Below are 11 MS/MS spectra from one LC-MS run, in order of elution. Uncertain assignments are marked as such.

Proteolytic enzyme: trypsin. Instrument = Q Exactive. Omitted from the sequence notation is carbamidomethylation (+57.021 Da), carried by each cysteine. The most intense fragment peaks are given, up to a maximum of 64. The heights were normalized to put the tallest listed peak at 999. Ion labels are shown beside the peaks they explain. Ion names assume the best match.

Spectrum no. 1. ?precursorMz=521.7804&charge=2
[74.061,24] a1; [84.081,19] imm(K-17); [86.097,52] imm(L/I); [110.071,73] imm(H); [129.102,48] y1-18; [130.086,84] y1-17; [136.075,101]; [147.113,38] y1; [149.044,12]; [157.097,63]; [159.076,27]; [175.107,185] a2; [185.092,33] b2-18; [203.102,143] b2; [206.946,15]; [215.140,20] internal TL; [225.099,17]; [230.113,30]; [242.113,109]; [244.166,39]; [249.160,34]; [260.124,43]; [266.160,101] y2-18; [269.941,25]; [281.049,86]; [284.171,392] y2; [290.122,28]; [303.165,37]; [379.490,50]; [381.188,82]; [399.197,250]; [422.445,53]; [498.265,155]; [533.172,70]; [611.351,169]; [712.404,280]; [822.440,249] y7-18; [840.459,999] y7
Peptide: TTLNSIEHK
ID confidence: tentative

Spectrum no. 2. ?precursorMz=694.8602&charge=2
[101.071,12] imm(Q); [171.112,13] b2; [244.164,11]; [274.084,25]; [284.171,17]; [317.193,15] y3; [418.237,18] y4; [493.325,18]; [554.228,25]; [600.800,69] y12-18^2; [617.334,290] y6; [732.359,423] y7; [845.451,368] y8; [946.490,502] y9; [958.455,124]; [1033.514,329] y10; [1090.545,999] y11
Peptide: LGQGSTLDAQTAAR
ID confidence: confident
Modified residues: none | Precursor mass error: +0.2 ppm | Backbone bonds with an ion: 9 of 13 | Stretches of unproven order: L1-G2, A9-Q10, A12-R14

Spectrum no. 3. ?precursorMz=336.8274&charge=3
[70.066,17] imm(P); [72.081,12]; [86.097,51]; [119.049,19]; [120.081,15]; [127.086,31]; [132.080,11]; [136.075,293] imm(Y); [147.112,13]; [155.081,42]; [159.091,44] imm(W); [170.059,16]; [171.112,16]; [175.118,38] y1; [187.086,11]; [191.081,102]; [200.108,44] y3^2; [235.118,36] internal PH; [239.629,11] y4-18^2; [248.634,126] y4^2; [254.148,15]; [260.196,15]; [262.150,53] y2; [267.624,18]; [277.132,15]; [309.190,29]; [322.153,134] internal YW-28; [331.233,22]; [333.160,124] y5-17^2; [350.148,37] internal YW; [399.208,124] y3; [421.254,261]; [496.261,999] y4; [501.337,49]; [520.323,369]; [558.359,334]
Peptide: YYWPHSR
ID confidence: fairly confident
Modified residues: none | Precursor mass error: -1.0 ppm | Backbone bonds with an ion: 4 of 6 | Stretches of unproven order: Y1-W3

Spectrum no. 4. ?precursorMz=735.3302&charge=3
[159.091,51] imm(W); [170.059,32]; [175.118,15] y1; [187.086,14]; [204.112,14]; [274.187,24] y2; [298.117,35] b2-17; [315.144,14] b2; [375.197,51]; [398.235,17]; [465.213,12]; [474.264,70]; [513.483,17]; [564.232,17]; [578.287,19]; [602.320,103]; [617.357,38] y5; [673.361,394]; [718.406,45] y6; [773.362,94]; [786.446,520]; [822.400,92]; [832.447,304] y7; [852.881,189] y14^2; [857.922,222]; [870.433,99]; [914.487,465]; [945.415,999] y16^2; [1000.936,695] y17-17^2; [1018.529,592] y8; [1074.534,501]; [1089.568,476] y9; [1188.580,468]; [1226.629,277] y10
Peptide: WQGQCSACHAWNTITEVR
ID confidence: confident
Modified residues: only the fixed ones | Precursor mass error: +0.0 ppm | Backbone bonds with an ion: 10 of 17 | Stretches of unproven order: W1-Q2, G3-Q4, C5-C8, I14-E16

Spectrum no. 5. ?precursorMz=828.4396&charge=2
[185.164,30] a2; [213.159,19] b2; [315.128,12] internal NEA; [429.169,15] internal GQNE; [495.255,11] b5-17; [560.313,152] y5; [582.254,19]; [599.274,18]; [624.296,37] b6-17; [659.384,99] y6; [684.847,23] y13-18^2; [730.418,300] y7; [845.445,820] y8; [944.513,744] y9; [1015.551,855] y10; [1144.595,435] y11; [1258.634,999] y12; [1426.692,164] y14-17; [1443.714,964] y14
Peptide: VIGQNEAVDAVSNAIR
ID confidence: confident
Modified residues: none | Precursor mass error: +0.5 ppm | Backbone bonds with an ion: 9 of 15 | Stretches of unproven order: V1-I2, G3-Q4, S12-R16

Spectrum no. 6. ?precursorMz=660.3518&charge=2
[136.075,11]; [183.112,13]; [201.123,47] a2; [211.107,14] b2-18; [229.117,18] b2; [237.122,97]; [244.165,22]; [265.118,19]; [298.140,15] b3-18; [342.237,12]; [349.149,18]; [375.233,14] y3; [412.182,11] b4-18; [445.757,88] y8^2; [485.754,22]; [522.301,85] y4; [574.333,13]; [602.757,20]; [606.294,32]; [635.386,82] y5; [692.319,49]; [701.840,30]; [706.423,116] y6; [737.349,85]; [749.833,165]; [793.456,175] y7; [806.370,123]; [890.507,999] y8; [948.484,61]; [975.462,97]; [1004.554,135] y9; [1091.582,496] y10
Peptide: EVSNPSAIFLSR
ID confidence: confident
Modified residues: none | Precursor mass error: +0.7 ppm | Backbone bonds with an ion: 8 of 11 | Stretches of unproven order: E1-V2, L10-R12

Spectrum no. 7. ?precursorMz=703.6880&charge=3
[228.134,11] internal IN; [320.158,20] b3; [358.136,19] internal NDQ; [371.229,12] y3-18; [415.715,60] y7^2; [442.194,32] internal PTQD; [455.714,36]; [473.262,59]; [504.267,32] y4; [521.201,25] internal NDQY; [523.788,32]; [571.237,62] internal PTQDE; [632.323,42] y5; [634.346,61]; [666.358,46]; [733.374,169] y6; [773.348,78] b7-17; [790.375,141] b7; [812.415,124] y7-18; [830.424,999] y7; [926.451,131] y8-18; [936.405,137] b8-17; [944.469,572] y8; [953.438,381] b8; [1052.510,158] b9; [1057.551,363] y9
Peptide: VGYINDQYVLNPTQDELK
ID confidence: confident
Modified residues: none | Precursor mass error: -0.2 ppm | Backbone bonds with an ion: 9 of 17 | Stretches of unproven order: V1-Y3, I4-Q7, D15-K18

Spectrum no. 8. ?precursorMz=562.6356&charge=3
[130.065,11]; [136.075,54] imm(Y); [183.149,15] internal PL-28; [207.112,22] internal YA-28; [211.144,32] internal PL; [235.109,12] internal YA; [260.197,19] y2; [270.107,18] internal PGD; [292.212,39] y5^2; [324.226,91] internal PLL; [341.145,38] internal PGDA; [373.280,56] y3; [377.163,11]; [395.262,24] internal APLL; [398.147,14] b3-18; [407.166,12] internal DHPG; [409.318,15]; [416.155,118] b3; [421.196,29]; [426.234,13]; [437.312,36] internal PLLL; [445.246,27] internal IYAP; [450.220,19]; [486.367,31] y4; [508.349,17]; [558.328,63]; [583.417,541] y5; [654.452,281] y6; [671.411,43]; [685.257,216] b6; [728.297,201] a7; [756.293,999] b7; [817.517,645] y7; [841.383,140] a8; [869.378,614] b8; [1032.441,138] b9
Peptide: YDHPGDAIYAPLLLK
ID confidence: confident
Modified residues: none | Precursor mass error: +1.5 ppm | Backbone bonds with an ion: 9 of 14 | Stretches of unproven order: Y1-H3, P4-D6, L14-K15

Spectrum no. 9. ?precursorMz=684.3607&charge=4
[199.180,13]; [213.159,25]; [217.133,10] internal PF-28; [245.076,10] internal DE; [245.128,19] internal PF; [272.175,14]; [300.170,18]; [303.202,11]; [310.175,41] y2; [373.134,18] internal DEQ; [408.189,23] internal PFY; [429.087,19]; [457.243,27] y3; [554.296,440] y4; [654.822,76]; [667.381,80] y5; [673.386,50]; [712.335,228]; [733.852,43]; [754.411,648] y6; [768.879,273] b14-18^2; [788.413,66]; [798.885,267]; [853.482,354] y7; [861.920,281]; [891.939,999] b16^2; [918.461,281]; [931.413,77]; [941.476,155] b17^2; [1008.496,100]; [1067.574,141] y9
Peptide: SVDEQEDKPLKVEGIDVVSLPFYK
ID confidence: fairly confident
Modified residues: none | Precursor mass error: +0.9 ppm | Backbone bonds with an ion: 8 of 23 | Stretches of unproven order: S1-I15, Y23-K24

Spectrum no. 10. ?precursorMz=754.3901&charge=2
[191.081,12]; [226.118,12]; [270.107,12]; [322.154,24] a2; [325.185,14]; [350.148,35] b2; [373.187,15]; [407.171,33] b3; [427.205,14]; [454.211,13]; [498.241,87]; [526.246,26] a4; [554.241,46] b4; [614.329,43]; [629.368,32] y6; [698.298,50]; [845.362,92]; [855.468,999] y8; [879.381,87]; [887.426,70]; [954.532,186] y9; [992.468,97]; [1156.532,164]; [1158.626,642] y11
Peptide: YWGFVPEANLVGR
ID confidence: fairly confident
Modified residues: none | Precursor mass error: +2.5 ppm | Backbone bonds with an ion: 5 of 12 | Stretches of unproven order: Y1-W2, P6-E7, A8-R13

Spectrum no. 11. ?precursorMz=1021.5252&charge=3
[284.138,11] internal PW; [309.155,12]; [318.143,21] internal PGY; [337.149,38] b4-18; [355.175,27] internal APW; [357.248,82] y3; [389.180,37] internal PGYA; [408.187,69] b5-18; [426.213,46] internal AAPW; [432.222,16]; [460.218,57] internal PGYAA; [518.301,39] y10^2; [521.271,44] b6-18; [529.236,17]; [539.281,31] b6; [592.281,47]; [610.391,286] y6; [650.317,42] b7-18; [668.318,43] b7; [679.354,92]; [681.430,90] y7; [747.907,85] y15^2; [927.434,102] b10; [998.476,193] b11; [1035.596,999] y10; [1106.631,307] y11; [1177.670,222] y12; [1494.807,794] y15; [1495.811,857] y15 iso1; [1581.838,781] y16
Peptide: EPGAALETSAANAGQISPGYAAPWAAPGVPLK
ID confidence: fairly confident
Modified residues: none | Precursor mass error: +0.9 ppm | Backbone bonds with an ion: 12 of 31 | Stretches of unproven order: E1-L6, T8-A10, N12-I16, P18-Y20, P23-A25, P27-V29, P30-K32